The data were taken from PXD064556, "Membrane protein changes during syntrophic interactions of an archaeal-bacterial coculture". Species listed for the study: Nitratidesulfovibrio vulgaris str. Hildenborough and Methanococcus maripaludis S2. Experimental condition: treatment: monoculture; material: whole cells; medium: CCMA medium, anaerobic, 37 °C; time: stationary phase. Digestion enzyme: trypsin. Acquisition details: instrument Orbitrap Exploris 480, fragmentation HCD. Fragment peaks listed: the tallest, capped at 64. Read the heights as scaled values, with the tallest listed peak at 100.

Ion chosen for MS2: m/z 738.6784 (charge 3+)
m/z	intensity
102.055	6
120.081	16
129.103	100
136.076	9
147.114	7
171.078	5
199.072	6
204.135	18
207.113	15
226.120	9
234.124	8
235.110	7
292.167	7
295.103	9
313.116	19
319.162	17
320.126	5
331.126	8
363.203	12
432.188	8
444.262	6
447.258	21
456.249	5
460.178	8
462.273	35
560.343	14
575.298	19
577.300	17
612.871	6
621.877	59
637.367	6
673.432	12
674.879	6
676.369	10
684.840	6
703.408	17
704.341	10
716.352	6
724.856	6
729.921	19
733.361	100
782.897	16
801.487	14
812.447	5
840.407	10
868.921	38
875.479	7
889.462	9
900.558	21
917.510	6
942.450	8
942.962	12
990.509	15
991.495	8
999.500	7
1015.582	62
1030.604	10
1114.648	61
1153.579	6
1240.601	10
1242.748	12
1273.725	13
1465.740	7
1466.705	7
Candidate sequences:
* ESNFGDVPQSYTGKEPATMR: 99%
Elemental formula: C94H144N26O34S
Monoisotopic mass: 2213.0059 Da
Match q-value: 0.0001
Protein match: tRNA carboxymethyluridine synthase (hat, Q6LWX7)
Position in protein: 109-128
Order taken from the database: E1-N3, G13-K14, P16-R20
Peak identities: 102.055 = a_1, 120.081 = immonium F, 136.076 = immonium Y, 199.072 = b_2-H2O, 313.116 = b_3-H2O, 320.126 = internal FGD, 331.126 = b_3, 460.178 = b_4-H2O, 575.298 = y_5, 684.840 = y_12++, 704.341 = y_6, 724.856 = y_13-NH3++, 733.361 = y_13++, 782.897 = y_14++, 840.407 = y_15++, 868.921 = y_16++, 889.462 = y_8, 942.450 = y_17++, 990.509 = y_9, 1153.579 = y_10, 1240.601 = y_11